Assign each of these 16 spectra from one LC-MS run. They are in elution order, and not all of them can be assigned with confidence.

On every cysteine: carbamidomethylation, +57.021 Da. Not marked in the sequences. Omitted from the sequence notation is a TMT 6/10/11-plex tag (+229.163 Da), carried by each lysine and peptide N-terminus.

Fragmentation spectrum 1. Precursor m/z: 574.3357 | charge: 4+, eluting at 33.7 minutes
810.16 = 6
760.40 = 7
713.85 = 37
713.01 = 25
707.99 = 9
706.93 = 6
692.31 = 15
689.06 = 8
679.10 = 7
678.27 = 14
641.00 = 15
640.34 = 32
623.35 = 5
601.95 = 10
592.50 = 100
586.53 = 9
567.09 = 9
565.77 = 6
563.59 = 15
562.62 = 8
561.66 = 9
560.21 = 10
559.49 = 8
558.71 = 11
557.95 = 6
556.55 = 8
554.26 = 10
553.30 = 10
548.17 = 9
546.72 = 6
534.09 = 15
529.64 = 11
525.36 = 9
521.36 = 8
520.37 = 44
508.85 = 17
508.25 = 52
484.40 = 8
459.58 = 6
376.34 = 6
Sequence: KSPEN(deam)TEGKDGSK (0.95)
Fragment matches: 376.34 (y1); 508.25 (b5(2+)); 520.37 (y3); 521.36 (y3+i); 525.36 (y6(2+)); 558.71 (b6(2+)); 592.50 (b10(3+)); 623.35 (b7(2+)); 640.34 (y8(2+))

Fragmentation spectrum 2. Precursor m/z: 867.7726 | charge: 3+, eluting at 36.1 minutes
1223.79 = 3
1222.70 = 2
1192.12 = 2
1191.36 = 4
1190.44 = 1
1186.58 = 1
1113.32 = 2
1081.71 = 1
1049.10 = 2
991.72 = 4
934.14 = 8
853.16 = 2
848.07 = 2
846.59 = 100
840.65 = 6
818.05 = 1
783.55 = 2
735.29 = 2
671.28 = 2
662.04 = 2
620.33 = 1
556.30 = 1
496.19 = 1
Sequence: M(ox)QN(deam)DTAENETTEKEEK (0.70); else M(ox)Q(deam)NDTAENETTEKEEK (0.15)
The fragments leave the site open.
Fragment matches for the leading candidate: 848.07 (y10(2+)); 934.14 (y12(2+))

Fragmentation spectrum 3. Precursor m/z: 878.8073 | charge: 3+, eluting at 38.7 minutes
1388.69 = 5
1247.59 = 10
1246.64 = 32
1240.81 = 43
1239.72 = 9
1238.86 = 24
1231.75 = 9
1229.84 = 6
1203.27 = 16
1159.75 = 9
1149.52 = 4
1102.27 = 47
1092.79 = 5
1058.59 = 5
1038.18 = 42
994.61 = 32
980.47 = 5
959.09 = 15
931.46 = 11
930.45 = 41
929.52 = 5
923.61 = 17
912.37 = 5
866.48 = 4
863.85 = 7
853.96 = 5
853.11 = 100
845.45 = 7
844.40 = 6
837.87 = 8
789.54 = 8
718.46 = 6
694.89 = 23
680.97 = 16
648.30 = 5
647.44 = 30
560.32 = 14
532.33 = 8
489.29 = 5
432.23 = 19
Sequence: unknown

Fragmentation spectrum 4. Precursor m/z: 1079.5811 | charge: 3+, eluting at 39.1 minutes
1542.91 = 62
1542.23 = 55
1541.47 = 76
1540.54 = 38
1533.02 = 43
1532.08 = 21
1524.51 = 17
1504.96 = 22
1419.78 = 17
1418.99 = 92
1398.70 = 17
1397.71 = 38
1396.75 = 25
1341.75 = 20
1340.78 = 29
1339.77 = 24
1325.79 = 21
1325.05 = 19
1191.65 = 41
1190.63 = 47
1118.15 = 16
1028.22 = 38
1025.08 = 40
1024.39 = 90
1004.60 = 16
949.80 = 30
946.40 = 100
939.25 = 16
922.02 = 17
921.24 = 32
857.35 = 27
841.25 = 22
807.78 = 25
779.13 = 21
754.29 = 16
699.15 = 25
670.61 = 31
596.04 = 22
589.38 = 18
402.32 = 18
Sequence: unassigned

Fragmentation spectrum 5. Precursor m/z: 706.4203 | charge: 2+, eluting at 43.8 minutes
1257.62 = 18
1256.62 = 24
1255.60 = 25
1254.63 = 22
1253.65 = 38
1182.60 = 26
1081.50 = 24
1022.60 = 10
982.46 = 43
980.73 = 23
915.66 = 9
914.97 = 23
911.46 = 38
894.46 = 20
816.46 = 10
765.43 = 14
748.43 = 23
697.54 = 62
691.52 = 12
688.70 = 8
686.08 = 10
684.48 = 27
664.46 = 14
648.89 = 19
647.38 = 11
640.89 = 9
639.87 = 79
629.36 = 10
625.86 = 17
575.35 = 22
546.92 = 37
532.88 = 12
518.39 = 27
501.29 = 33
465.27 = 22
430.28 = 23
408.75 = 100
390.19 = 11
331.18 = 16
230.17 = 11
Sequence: not identified

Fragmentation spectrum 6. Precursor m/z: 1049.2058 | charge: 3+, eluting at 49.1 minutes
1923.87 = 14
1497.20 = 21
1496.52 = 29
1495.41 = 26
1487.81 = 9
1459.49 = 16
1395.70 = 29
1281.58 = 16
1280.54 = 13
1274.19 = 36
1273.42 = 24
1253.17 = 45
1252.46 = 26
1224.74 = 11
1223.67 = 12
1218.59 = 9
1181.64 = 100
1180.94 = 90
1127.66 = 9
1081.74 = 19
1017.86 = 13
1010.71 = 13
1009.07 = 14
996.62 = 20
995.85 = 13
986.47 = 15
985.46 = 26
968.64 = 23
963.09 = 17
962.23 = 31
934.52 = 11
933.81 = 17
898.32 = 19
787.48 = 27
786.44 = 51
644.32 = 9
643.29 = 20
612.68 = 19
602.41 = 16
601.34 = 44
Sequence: GAP(ox)GDRGEP(ox)GPP(ox)GPAGFAGPPGADGQPGAK (0.30)
Fragment matches: 601.34 (y4); 602.41 (y4+i); 643.29 (b5); 644.32 (b5+i); 786.44 (y6); 787.48 (y6+i); 898.32 (b17(2+)); 933.81 (b18(2+)); 962.23 (b19(2+)); 985.46 (b8); 986.47 (b8+i); 995.85 (y20(2+)); 1010.71 (b20(2+)); 1180.94 (b24(2+)); 1223.67 (y11); 1224.74 (y11+i); 1252.46 (b11 or y25(2+)); 1273.42 (b26(2+)); 1280.54 (y12)

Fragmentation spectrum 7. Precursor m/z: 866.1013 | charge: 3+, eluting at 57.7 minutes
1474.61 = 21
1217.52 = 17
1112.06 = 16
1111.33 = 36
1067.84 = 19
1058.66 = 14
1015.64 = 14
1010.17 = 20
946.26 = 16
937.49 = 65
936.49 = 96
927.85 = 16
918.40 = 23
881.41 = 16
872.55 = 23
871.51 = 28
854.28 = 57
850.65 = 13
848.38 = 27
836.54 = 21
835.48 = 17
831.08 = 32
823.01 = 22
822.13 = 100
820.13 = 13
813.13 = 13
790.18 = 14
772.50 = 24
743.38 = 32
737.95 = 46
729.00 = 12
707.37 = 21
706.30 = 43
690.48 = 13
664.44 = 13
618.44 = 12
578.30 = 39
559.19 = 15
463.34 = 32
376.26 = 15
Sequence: VDN(deam)ALQSGN(deam)SQESVTEQDSK (0.75); else VDN(deam)ALQSGNSQ(deam)ESVTEQDSK (0.10); else VDN(deam)ALQ(deam)SGNSQESVTEQDSK (0.05)
The fragments leave the site open.
Fragment matches for the leading candidate: 376.26 (y1); 463.34 (y2); 559.19 (b3); 578.30 (y3); 664.44 (b11-18(2+)); 690.48 (y10(2+)); 706.30 (y4); 707.37 (y4+i); 729.00 (b12-18(2+)); 737.95 (b12(2+)); 743.38 (b5); 772.50 (b13-18(2+)); 820.13 (y13(2+)); 822.13 (b14-18(2+)); 831.08 (b14(2+)); 835.48 (y5); 871.51 (b6); 881.41 (b15(2+)); 918.40 (y6-18 or y15-18(2+)); 927.85 (y15(2+)); 936.49 (y6); 937.49 (y6+i); 946.26 (b16(2+)); 1010.17 (b17(2+)); 1015.64 (b8); 1058.66 (b18-18(2+)); 1067.84 (b18(2+) or y18-18(2+)); 1111.33 (b19(2+)); 1217.52 (b10); 1474.61 (b12)

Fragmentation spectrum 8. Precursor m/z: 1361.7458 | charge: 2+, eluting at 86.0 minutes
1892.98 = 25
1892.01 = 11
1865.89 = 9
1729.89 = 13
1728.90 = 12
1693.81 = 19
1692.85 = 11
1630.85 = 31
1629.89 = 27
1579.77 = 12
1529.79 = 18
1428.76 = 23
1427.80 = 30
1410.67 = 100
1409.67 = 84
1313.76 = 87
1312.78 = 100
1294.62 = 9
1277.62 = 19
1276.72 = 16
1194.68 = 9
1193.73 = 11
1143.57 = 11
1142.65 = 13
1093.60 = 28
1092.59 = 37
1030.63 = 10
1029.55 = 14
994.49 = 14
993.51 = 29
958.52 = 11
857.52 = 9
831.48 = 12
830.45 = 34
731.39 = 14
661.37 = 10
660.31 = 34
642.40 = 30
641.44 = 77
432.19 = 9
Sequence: SDIDAVYVTTN(deam)GIIATSEPPAK isolated at M+1 (0.90)
Fragment matches: 432.19 (b2); 641.44 (y4); 642.40 (y4+i); 660.31 (b4); 661.37 (b4+i); 731.39 (b5); 830.45 (b6); 831.48 (b6+i); 857.52 (y6); 958.52 (y7); 993.51 (b7); 994.49 (b7+i); 1029.55 (y8); 1030.63 (y8+i); 1092.59 (b8); 1093.60 (b8+i); 1142.65 (y9); 1143.57 (y9+i); 1193.73 (b9); 1194.68 (b9+i); 1276.72 (b10-18); 1277.62 (b10-17); 1294.62 (b10); 1312.78 (y11); 1313.76 (y11+i); 1409.67 (b11); 1427.80 (y12); 1428.76 (y12+i); 1579.77 (b13); 1629.89 (y14); 1630.85 (y14+i); 1692.85 (b14); 1728.90 (y15); 1729.89 (y15+i); 1892.01 (y16)

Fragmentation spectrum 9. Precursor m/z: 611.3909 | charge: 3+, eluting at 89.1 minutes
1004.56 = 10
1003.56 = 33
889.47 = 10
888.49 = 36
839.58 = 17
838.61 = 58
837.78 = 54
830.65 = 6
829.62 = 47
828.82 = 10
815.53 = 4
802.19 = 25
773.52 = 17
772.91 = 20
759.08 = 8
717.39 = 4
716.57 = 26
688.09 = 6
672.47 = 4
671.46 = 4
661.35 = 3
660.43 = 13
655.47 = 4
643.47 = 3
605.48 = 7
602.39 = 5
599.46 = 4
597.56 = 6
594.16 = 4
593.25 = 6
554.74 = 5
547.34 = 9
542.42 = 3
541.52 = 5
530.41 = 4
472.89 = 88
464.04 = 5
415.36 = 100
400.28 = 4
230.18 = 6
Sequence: unassigned

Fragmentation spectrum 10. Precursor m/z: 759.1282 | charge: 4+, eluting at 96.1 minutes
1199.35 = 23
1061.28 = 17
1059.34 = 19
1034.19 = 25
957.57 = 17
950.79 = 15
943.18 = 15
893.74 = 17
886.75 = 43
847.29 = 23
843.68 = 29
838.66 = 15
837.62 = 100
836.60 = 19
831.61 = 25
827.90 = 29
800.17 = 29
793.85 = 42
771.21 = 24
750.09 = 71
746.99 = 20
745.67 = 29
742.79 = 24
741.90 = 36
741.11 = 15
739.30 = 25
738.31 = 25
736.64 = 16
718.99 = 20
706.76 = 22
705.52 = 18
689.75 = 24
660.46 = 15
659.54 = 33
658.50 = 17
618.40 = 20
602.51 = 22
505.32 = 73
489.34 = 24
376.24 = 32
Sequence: AETSNTDFDNIVDPDVYSSDIEK isolated at M+1 (0.35)
Fragment matches: 376.24 (y1); 505.32 (y2); 618.40 (y3 or b4); 1034.19 (y16-18(2+))

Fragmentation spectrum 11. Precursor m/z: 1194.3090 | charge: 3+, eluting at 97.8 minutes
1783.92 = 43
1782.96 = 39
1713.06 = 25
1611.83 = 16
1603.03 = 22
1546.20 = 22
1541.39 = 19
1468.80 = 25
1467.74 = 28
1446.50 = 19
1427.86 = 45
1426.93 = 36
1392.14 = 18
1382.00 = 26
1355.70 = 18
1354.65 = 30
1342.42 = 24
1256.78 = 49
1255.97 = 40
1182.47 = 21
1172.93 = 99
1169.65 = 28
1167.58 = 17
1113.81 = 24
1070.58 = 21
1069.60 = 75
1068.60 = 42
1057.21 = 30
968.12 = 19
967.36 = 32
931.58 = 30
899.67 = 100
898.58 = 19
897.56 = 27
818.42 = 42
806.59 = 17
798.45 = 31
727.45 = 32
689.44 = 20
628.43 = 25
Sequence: AAQAGVAVGDWVLSIDGENAGSLTHIEAQNK isolated at M+1 (0.80)
Fragment matches: 628.43 (b5); 689.44 (y4); 727.45 (b6); 798.45 (b7); 806.59 (y13(2+)); 818.42 (y5); 897.56 (b8); 898.58 (b8+i); 899.67 (y15(2+)); 931.58 (y6); 1057.21 (y18(2+)); 1068.60 (y7); 1069.60 (b10); 1070.58 (b10+i); 1113.81 (y19(2+)); 1169.65 (y8); 1255.97 (y21(2+)); 1256.78 (b24(2+)); 1342.42 (y23(2+)); 1354.65 (b12); 1355.70 (b12+i); 1382.00 (b26(2+)); 1392.14 (y24(2+)); 1426.93 (y11); 1446.50 (b27(2+)); 1467.74 (b13 or y26-18(2+)); 1546.20 (b29(2+)); 1603.03 (b30(2+)); 1611.83 (y13); 1782.96 (b16); 1783.92 (b16+i)

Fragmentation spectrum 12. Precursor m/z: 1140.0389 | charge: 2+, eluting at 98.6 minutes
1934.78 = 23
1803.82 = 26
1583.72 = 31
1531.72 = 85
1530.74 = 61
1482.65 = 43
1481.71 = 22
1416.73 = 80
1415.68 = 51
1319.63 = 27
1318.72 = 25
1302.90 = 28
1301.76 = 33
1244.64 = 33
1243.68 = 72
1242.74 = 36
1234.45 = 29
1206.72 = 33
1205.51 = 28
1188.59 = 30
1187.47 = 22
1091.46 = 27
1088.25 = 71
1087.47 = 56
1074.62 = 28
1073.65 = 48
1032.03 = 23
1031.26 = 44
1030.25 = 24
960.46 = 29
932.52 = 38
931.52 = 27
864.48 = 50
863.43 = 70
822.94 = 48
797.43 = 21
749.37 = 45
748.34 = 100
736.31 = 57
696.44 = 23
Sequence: DMGYTYLNIDDCWIGGR isolated at M+1 (0.80); else DMGYTYLN(deam)IDDCWIGGR (0.10)
Either deamidation, or the instrument picked a heavier isotope.
Fragment matches for the leading candidate: 696.44 (b4); 748.34 (y6); 749.37 (y6+i); 797.43 (b5); 863.43 (y7); 960.46 (b6); 1073.65 (b7); 1074.62 (b7+i); 1091.46 (y9); 1187.47 (b8 or y10-18); 1205.51 (y10); 1318.72 (y11); 1415.68 (b10); 1481.71 (y12); 1530.74 (b11)

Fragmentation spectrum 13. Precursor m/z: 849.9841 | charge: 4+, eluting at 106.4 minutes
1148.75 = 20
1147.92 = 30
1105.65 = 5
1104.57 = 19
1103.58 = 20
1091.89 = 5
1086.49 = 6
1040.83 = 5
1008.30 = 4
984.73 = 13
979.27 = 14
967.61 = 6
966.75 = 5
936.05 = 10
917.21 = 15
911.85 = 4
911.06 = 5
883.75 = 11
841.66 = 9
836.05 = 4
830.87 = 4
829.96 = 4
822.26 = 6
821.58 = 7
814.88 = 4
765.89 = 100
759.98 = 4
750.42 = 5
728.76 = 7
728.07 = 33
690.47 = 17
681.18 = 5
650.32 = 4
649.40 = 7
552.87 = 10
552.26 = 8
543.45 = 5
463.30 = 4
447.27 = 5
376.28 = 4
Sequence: no reliable match

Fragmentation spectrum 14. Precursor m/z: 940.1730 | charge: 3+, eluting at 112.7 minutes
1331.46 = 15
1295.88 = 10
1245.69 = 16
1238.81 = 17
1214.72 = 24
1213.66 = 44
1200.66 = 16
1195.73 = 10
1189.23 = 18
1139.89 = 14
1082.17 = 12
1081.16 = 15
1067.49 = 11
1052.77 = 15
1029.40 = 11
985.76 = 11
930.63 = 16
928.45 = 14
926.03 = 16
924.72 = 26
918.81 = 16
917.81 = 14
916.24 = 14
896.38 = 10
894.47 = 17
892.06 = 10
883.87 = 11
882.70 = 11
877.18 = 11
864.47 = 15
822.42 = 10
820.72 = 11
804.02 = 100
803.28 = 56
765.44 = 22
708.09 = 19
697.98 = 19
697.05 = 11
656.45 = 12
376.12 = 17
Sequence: LVVDLTDIDPDVAYSSVPYEK + a sodium ion in place of a proton (+21.982 Da) (site open) (0.40)
Fragment matches: 376.12 (y1); 656.45 (b4); 765.44 (y4); 803.28 (y12(2+)); 864.47 (y5); 917.81 (y14(2+)); 1139.89 (y18(2+)); 1189.23 (y19(2+)); 1195.73 (b9-18); 1213.66 (b9); 1214.72 (b9+i); 1238.81 (y20(2+))

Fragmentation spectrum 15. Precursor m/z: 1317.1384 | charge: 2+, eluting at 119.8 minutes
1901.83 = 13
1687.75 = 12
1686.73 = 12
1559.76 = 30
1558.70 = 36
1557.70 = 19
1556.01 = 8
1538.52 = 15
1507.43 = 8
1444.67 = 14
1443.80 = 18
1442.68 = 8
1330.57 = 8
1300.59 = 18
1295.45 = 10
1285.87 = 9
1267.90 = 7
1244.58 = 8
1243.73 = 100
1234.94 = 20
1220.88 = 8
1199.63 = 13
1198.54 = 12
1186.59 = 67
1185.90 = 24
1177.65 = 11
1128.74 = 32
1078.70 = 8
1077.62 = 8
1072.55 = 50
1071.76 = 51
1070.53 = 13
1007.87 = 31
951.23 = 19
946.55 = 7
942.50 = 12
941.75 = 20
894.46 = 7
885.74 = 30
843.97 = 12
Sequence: EENLSMHQ(deam)MLDQTLLELNNM (0.70); else EENLSMHQMLDQ(deam)TLLELNNM (0.20); else EEN(deam)LSMHQMLDQTLLELNNM (0.05)
The fragments leave the site open.
Fragment matches for the leading candidate: 843.97 (b12(2+)); 894.46 (b13(2+)); 951.23 (b14(2+) or y16-18(2+)); 1070.53 (b7); 1128.74 (b17(2+)); 1199.63 (b8); 1330.57 (b9); 1443.80 (b10); 1444.67 (b10+i); 1558.70 (b11); 1559.76 (b11+i); 1686.73 (b12); 1687.75 (b12+i); 1901.83 (y16-17)

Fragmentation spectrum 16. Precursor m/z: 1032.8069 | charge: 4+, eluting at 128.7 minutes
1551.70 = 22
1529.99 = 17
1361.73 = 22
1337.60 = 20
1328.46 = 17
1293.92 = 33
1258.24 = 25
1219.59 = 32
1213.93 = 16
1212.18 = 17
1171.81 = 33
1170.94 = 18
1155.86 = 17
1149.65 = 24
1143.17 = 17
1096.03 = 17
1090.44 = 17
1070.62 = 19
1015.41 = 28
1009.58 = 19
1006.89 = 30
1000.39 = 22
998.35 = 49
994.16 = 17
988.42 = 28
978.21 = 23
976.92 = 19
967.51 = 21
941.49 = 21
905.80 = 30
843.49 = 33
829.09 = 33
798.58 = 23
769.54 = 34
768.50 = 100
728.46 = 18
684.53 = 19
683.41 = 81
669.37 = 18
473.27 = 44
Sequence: TVPAAVPGICFLSGGMSEEDATLNLNAINLCPLPK (0.90)
Fragment matches: 473.27 (y2); 669.37 (b5); 683.41 (y4); 684.53 (y4+i); 728.46 (b12(2+)); 768.50 (b6); 769.54 (b6+i); 798.58 (y12(2+)); 829.09 (b15(2+)); 843.49 (y5); 905.80 (y14(2+)); 1070.62 (y7); 1170.94 (y19(2+)); 1258.24 (b23-18(2+)); 1293.92 (y22(2+)); 1337.60 (y23(2+)); 1529.99 (b28(2+))

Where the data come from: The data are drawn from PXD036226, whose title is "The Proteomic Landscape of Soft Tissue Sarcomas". The sample comes from Homo sapiens. Recorded for this sample: material: formalin-fixed paraffin-embedded tumour tissue; clinical group: soft tissue sarcoma; mixed: 10 sarcoma patient samples plus pooled reference; fraction: high-pH fraction 04. Protease: trypsin. Data were collected with CID fragmentation on Orbitrap Fusion Lumos. Fragment tolerance: 0.5 m/z.